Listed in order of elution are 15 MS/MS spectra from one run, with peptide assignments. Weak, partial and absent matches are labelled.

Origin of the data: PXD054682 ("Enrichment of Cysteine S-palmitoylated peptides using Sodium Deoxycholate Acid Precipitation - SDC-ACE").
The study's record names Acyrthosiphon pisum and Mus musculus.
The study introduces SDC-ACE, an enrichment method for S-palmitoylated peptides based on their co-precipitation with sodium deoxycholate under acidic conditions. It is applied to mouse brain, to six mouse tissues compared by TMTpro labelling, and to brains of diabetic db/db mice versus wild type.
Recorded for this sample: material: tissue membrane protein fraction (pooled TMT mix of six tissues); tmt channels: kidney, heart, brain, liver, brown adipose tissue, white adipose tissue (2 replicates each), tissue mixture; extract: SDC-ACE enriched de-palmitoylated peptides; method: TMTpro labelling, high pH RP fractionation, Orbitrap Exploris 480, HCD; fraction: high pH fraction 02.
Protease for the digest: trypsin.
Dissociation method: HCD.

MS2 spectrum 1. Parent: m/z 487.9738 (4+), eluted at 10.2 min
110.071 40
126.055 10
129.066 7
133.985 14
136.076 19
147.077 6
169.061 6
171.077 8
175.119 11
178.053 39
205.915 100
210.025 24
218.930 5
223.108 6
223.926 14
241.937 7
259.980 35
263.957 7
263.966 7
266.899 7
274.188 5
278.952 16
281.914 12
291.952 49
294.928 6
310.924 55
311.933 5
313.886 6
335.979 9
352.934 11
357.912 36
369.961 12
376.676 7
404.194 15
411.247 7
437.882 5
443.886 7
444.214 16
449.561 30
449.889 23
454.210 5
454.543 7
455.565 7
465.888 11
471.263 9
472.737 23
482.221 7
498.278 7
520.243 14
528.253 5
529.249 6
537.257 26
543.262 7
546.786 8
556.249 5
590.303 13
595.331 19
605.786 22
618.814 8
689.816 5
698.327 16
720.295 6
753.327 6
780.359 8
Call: QSSSYGQHESASRHSSGR as its M+1 isotope
Confidence in the match: probable
Calculated monoisotopic mass: 1946.8579 Da
Bond coverage: 7 of 17
Peak assignments: 175.119 [y1] | 543.262 [y5] | 472.737 [y9²⁺] | 537.257 [y10²⁺] | 605.786 [y11²⁺] | 404.194 [y11³⁺] | 698.327 [y13²⁺] | 465.888 [y13³⁺] | 520.243 [y14³⁺] | 528.253 [y10-H2O²⁺] | 689.816 [y13-NH3²⁺] | 720.295 [b7-H2O] | 110.071 [imm(H)] | 136.076 [imm(Y)]

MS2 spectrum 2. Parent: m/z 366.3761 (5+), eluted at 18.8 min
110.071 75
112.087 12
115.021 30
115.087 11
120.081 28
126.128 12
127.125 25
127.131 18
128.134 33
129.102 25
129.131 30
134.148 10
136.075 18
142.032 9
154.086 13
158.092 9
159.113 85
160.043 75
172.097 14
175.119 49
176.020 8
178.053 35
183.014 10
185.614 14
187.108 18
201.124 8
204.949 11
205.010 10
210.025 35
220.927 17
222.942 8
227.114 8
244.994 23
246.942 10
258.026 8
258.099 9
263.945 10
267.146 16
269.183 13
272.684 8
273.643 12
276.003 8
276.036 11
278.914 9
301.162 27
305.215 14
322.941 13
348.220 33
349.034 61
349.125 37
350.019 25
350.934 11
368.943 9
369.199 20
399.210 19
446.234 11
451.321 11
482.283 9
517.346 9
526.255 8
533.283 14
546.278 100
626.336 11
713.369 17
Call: SRGPYESGSGHSSGLGHR
Confidence in the match: probable
Calculated monoisotopic mass: 1826.8408 Da
Bond coverage: 7 of 17
Peak assignments: 175.119 [y1] | 369.199 [y3] | 482.283 [y4] | 626.336 [y6] | 713.369 [y7] | 526.255 [y11²⁺] | 301.162 [b3] | 158.092 [y1-NH3] | 227.114 [b2-NH3] | 110.071 [imm(H)] | 112.087 [imm(R-NH3)] | 136.075 [imm(Y)]

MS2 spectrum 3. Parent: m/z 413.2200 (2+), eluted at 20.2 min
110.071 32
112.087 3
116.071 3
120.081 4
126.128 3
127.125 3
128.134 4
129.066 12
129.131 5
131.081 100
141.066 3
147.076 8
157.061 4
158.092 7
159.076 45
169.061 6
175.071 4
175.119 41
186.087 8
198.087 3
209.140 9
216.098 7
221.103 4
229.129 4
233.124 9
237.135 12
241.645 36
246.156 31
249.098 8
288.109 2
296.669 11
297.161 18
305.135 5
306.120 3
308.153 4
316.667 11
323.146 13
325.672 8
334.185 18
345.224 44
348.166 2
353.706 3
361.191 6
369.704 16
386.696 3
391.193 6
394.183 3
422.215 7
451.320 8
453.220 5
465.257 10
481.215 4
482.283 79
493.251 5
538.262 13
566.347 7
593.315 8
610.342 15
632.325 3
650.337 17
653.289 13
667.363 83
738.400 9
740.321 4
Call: SAGQHVAR
Confidence in the match: secure
Calculated monoisotopic mass: 824.4253 Da
Bond coverage: 7 of 7
Peak assignments: 175.119 [y1] | 246.156 [y2] | 345.224 [y3] | 482.283 [y4] | 241.645 [y4²⁺] | 610.342 [y5] | 667.363 [y6] | 334.185 [y6²⁺] | 738.400 [y7] | 369.704 [y7²⁺] | 159.076 [b2] | 216.098 [b3] | 481.215 [b5] | 158.092 [y1-NH3] | 229.129 [y2-NH3] | 465.257 [y4-NH3] | 593.315 [y5-NH3] | 297.161 [y5-NH3²⁺] | 650.337 [y6-NH3] | 325.672 [y6-NH3²⁺] | 361.191 [y7-NH3²⁺] | 141.066 [b2-H2O] | 198.087 [b3-H2O] | 131.081 [a2] | 453.220 [a5] | 129.066 [int AG] | 186.087 [int GQ] | 209.140 [int HV-CO] | 237.135 [int HV] | 323.146 [int GQH] | 394.183 [int AGQH] | 422.215 [int GQHV] | 110.071 [imm(H)] | 112.087 [imm(R-NH3)]

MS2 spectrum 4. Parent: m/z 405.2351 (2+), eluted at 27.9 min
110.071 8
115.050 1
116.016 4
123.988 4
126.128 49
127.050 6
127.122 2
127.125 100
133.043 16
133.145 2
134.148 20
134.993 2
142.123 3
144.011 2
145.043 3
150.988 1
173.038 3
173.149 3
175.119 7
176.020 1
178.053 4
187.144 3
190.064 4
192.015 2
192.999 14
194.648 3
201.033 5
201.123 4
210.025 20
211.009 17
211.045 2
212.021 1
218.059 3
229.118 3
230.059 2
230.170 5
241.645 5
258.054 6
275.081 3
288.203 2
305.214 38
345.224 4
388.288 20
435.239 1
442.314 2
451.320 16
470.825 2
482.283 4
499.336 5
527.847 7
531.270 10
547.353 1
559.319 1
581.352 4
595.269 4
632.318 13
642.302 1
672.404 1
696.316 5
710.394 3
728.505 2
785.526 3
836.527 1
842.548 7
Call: VEVHGLR
Confidence in the match: probable
Calculated monoisotopic mass: 808.4555 Da
Bond coverage: 6 of 6
Peak assignments: 175.119 [y1] | 288.203 [y2] | 345.224 [y3] | 482.283 [y4] | 241.645 [y4²⁺] | 581.352 [y5] | 710.394 [y6] | 229.118 [b2] | 201.123 [a2] | 110.071 [imm(H)]

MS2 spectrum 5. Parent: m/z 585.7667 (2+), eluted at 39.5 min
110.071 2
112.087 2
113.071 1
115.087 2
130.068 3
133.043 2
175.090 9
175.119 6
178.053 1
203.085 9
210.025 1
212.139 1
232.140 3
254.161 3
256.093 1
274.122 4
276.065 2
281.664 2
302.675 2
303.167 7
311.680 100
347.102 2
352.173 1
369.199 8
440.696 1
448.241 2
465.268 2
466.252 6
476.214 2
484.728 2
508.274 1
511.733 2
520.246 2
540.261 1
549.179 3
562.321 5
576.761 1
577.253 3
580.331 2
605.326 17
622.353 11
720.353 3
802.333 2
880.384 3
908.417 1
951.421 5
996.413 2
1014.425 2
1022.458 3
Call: MAAC(+57.02)DPRHGR
Confidence in the match: secure
Calculated monoisotopic mass: 1169.5182 Da
Bond coverage: 7 of 9
Peak assignments: 175.119 [y1] | 232.140 [y2] | 369.199 [y3] | 622.353 [y5] | 311.680 [y5²⁺] | 484.728 [y8²⁺] | 520.246 [y9²⁺] | 203.085 [b2] | 274.122 [b3] | 549.179 [b5] | 802.333 [b7] | 996.413 [b9] | 352.173 [y3-NH3] | 508.274 [y4-NH3] | 605.326 [y5-NH3] | 303.167 [y5-NH3²⁺] | 720.353 [y6-NH3] | 880.384 [y7-NH3] | 440.696 [y7-NH3²⁺] | 951.421 [y8-NH3] | 476.214 [y8-NH3²⁺] | 1022.458 [y9-NH3] | 511.733 [y9-NH3²⁺] | 175.090 [a2] | 576.761 [precursor-H2O²⁺] | 577.253 [precursor-NH3²⁺] | 254.161 [int PR] | 276.065 [int C(+57.02)D] | 347.102 [int AC(+57.02)D] | 448.241 [int PRHG] | 110.071 [imm(H)] | 112.087 [imm(R-NH3)] | 133.043 [imm(C(cam))]

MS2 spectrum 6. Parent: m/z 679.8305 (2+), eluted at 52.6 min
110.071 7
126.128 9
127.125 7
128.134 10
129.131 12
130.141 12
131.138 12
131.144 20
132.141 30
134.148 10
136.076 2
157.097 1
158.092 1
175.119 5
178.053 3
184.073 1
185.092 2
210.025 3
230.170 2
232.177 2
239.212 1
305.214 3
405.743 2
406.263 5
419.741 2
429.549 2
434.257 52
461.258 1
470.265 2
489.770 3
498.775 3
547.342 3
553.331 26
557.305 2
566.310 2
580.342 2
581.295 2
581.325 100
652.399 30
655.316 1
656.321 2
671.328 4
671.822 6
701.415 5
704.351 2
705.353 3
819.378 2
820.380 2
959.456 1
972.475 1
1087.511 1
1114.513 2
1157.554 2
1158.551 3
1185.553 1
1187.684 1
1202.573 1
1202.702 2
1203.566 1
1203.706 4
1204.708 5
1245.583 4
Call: PSAQRDAC(+57.02)LNAR
Confidence in the match: favoured
Peak assignments: 175.119 [y1] | 704.351 [y6] | 819.378 [y7] | 185.092 [b2] | 655.316 [b6] | 158.092 [y1-NH3] | 1157.554 [y10-NH3] | 157.097 [a2] | 1158.551 [y10-NH3 iso1]

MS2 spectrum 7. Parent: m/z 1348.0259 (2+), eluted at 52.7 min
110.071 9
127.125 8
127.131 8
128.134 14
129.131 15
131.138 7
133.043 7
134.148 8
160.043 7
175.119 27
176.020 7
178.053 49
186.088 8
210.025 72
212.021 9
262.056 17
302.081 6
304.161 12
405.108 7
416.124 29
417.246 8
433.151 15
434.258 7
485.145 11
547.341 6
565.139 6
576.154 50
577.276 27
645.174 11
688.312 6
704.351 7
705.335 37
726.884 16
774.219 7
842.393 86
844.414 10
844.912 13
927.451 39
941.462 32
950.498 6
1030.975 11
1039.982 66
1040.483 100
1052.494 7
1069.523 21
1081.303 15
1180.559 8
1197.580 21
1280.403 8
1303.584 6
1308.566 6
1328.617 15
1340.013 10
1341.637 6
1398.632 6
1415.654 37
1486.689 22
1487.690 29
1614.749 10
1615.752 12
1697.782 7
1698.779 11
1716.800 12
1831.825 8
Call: C(+39.99)SANC(+57.02)C(+57.02)EDTQASMQQVHQC(+57.02)IER
Confidence in the match: favoured
Peak assignments: 175.119 [y1] | 304.161 [y2] | 417.246 [y3] | 577.276 [y4] | 705.335 [y5] | 842.393 [y6] | 941.462 [y7] | 1069.523 [y8] | 1197.580 [y9] | 1328.617 [y10] | 1415.654 [y11] | 1486.689 [y12] | 1614.749 [y13] | 302.081 [b3] | 416.124 [b4] | 576.154 [b5] | 1081.303 [b9] | 1280.403 [b11] | 688.312 [y5-NH3] | 1052.494 [y8-NH3] | 1180.559 [y9-NH3] | 1398.632 [y11-NH3] | 1697.782 [y14-H2O] | 1698.779 [y14-NH3] | 186.088 [int AN] | 405.108 [int C(+57.02)ED] | 433.151 [int SANC(+57.02)] | 565.139 [int C(+57.02)C(+57.02)ED] | 110.071 [imm(H)] | 133.043 [imm(C(cam))] | 1487.690 [y12 iso1] | 1615.752 [y13 iso1]

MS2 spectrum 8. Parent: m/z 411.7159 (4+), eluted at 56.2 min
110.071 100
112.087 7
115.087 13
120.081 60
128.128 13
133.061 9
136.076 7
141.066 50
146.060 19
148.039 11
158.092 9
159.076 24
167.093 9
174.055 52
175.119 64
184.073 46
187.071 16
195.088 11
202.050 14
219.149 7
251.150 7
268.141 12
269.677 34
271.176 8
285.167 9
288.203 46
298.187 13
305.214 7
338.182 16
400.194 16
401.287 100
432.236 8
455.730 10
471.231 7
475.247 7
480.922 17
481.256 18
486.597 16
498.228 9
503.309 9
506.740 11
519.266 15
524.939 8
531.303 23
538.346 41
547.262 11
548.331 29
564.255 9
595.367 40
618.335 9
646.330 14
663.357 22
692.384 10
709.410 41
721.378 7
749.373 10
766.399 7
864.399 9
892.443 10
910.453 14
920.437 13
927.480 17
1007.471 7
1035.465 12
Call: ADQRFVW(+31.99)NGHLLR
Confidence in the match: probable
Calculated monoisotopic mass: 1642.8328 Da
Bond coverage: 10 of 12
Peak assignments: 175.119 [y1] | 288.203 [y2] | 401.287 [y3] | 538.346 [y4] | 269.677 [y4²⁺] | 595.367 [y5] | 298.187 [y5²⁺] | 709.410 [y6] | 927.480 [y7] | 486.597 [y11³⁺] | 524.939 [y12³⁺] | 187.071 [b2] | 471.231 [b4] | 158.092 [y1-NH3] | 271.176 [y2-NH3] | 692.384 [y6-NH3] | 910.453 [y7-NH3] | 455.730 [y7-NH3²⁺] | 159.076 [a2] | 167.093 [int GH-CO] | 195.088 [int GH] | 251.150 [int HL] | 285.167 [int QR] | 400.194 [int DQR] | 432.236 [int QRF] | 531.303 [int QRFV] | 547.262 [int DQRF] | 110.071 [imm(H)] | 112.087 [imm(R-NH3)] | 120.081 [imm(F)]

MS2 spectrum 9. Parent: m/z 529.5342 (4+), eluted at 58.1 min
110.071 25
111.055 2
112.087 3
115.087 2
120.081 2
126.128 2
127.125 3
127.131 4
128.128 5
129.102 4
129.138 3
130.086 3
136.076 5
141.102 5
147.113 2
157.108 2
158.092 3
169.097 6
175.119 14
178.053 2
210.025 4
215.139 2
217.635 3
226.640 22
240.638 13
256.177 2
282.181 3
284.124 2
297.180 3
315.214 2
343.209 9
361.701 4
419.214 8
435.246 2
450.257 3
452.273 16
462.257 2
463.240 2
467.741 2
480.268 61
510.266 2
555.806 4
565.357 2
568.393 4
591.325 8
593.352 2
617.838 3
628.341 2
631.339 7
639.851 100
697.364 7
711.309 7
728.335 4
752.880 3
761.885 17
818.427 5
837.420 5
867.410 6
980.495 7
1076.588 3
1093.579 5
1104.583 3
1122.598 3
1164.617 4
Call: RVSHIEDPALIRW(+31.99)TYAR
Confidence in the match: probable
Calculated monoisotopic mass: 2114.1021 Da
Bond coverage: 11 of 16
Peak assignments: 175.119 [y1] | 510.266 [y4] | 728.335 [y5] | 555.806 [y8²⁺] | 591.325 [y9²⁺] | 639.851 [y10²⁺] | 697.364 [y11²⁺] | 761.885 [y12²⁺] | 818.427 [y13²⁺] | 256.177 [b2] | 343.209 [b3] | 480.268 [b4] | 240.638 [b4²⁺] | 593.352 [b5] | 297.180 [b5²⁺] | 361.701 [b6²⁺] | 837.420 [b7] | 419.214 [b7²⁺] | 467.741 [b8²⁺] | 157.108 [y1-H2O] | 158.092 [y1-NH3] | 711.309 [y5-NH3] | 867.410 [y6-NH3] | 980.495 [y7-NH3] | 1093.579 [y8-NH3] | 1164.617 [y9-NH3] | 631.339 [y10-NH3²⁺] | 752.880 [y12-H2O²⁺] | 120.081 [b2-NH3²⁺] | 462.257 [b4-H2O] | 463.240 [b4-NH3] | 315.214 [a3] | 452.273 [a4] | 565.357 [a5] | 141.102 [int PA-CO] | 169.097 [int PA] | 282.181 [int PAL] | 284.124 [int DPA] | 110.071 [imm(H)] | 112.087 [imm(R-NH3)] | 136.076 [imm(Y)]

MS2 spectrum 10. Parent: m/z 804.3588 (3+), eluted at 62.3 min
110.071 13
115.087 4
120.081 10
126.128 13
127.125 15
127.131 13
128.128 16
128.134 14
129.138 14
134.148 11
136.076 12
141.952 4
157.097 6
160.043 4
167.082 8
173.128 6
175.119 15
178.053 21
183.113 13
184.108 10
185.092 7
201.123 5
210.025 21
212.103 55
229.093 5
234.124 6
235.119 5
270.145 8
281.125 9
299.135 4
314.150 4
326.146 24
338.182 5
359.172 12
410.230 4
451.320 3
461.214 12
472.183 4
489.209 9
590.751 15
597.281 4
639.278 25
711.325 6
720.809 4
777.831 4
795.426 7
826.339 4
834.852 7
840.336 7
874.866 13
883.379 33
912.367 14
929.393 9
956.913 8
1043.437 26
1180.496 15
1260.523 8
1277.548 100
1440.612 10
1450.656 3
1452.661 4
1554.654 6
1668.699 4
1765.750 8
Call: LSSPNFPNNYPHNW(+31.99)NC(+57.02)VYR
Confidence in the match: probable
Calculated monoisotopic mass: 2410.0549 Da
Bond coverage: 14 of 18
Peak assignments: 175.119 [y1] | 338.182 [y2] | 597.281 [y4] | 711.325 [y5] | 929.393 [y6] | 1043.437 [y7] | 1180.496 [y8] | 590.751 [y8²⁺] | 1277.548 [y9] | 639.278 [y9²⁺] | 1440.612 [y10] | 720.809 [y10²⁺] | 1554.654 [y11] | 777.831 [y11²⁺] | 1668.699 [y12] | 834.852 [y12²⁺] | 1765.750 [y13] | 883.379 [y13²⁺] | 956.913 [y14²⁺] | 201.123 [b2] | 912.367 [y6-NH3] | 1260.523 [y9-NH3] | 826.339 [y12-NH3²⁺] | 874.866 [y13-NH3²⁺] | 183.113 [b2-H2O] | 270.145 [b3-H2O] | 173.128 [a2] | 157.097 [int SP-CO] | 167.082 [int SP-H2O] | 184.108 [int PN-CO] | 185.092 [int SP] | 212.103 [int PN] | 229.093 [int NN] | 235.119 [int PH] | 281.125 [int SPN-H2O] | 299.135 [int SPN] | 326.146 [int PNN] | 359.172 [int PNF] | 489.209 [int PNNY] | 110.071 [imm(H)] | 120.081 [imm(F)] | 136.076 [imm(Y)]

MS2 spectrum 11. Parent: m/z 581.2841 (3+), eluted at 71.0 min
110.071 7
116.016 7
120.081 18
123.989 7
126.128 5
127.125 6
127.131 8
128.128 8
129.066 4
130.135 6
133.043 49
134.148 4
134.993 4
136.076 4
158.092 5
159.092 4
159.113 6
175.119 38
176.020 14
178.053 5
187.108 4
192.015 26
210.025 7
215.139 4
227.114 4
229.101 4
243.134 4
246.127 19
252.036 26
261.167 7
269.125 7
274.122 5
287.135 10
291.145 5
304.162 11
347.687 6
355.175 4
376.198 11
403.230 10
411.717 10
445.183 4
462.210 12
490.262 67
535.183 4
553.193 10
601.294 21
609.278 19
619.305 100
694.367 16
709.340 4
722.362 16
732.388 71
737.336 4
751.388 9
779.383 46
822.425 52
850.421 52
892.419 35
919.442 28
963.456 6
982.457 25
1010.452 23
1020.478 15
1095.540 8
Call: SRW(+31.99)FLGAC(+57.02)LESVER
Confidence in the match: probable
Calculated monoisotopic mass: 1740.8254 Da
Bond coverage: 11 of 13
Peak assignments: 175.119 [y1] | 304.162 [y2] | 403.230 [y3] | 490.262 [y4] | 619.305 [y5] | 732.388 [y6] | 892.419 [y7] | 963.456 [y8] | 1020.478 [y9] | 462.210 [b3] | 609.278 [b4] | 722.362 [b5] | 779.383 [b6] | 850.421 [b7] | 1010.452 [b8] | 158.092 [y1-NH3] | 287.135 [y2-NH3] | 601.294 [y5-H2O] | 227.114 [b2-NH3] | 445.183 [b3-NH3] | 694.367 [a5] | 751.388 [a6] | 822.425 [a7] | 982.457 [a8] | 129.066 [int GA] | 159.113 [int SV-CO] | 187.108 [int SV] | 215.139 [int LE-CO] | 243.134 [int LE] | 246.127 [int C(+57.02)L-CO] | 274.122 [int C(+57.02)L] | 120.081 [imm(F)] | 133.043 [imm(C(cam))] | 159.092 [imm(W)]

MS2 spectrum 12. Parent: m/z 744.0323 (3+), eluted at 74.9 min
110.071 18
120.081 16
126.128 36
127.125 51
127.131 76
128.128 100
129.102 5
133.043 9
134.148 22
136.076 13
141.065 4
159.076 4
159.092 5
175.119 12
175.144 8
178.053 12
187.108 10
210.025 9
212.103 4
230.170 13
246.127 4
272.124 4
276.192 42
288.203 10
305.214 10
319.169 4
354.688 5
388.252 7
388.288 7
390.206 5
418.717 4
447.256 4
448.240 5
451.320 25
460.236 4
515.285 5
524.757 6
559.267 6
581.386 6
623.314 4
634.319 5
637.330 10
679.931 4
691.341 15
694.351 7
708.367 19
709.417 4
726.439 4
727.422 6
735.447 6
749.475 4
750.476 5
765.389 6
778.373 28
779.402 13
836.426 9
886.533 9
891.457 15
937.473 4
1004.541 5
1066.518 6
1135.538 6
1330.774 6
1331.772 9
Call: unassigned

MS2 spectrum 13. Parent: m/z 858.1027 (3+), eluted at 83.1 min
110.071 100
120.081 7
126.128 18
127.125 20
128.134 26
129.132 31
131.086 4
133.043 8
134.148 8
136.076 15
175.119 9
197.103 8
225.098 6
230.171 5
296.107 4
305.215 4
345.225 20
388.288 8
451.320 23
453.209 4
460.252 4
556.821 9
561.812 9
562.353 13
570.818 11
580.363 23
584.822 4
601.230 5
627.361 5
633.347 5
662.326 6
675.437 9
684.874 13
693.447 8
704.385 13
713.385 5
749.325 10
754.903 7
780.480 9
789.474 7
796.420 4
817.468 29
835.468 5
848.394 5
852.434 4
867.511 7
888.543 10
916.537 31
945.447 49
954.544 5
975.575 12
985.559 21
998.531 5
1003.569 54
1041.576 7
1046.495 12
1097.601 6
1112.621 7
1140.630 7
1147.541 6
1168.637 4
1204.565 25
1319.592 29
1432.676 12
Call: unassigned

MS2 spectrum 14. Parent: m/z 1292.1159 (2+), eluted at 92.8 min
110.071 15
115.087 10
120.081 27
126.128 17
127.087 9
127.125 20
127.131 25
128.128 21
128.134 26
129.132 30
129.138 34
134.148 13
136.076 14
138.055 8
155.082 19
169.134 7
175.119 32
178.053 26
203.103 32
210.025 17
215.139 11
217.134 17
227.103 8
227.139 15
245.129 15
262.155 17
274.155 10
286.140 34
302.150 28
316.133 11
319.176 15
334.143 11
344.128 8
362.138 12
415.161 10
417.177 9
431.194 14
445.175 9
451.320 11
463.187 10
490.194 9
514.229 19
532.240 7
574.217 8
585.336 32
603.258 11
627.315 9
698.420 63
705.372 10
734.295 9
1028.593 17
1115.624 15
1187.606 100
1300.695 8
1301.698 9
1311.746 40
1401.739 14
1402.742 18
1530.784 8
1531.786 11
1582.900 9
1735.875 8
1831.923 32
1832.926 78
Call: DGFGPFMPGFETIPYNDLPALER
Confidence in the match: probable
Calculated monoisotopic mass: 2582.2152 Da
Bond coverage: 8 of 22
Peak assignments: 175.119 [y1] | 585.336 [y5] | 698.420 [y6] | 1187.606 [y10] | 1300.695 [y11] | 1401.739 [y12] | 1530.784 [y13] | 1831.923 [y16] | 603.258 [b6-H2O] | 734.295 [b7-H2O] | 302.150 [int FGP] | 431.194 [int PGFE] | 490.194 [int PYND] | 532.240 [int PGFET] | 120.081 [imm(F)] | 136.076 [imm(Y)] | 1301.698 [y11 iso1] | 1402.742 [y12 iso1] | 1531.786 [y13 iso1]

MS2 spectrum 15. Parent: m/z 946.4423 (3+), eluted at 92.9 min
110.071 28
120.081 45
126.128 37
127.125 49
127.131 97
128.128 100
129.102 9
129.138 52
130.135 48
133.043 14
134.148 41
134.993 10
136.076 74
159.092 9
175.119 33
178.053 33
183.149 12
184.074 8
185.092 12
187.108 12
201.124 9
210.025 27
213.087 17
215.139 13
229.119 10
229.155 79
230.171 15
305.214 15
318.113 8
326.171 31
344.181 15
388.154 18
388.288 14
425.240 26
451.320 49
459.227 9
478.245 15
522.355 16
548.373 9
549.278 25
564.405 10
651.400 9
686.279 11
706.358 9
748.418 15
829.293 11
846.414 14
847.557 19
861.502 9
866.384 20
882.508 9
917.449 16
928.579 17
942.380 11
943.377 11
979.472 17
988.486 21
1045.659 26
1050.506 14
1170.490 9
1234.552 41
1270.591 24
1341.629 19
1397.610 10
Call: RGEAIPEAAAMDYVAGYALC(+57.02)LDMTAR plus a sodium ion in place of a proton (+21.982 Da), site not determined
Confidence in the match: probable
Peak assignments: 175.119 [y1] | 478.245 [y4] | 706.358 [y6] | 866.384 [y7] | 979.472 [y8] | 1050.506 [y9] | 1270.591 [y11] | 1341.629 [y12] | 549.278 [b5] | 846.414 [b8] | 917.449 [b9] | 459.227 [b9²⁺] | 988.486 [b10] | 1234.552 [b12] | 1397.610 [b13] | 318.113 [int AMD] | 133.043 [imm(C(cam))] | 136.076 [imm(Y)]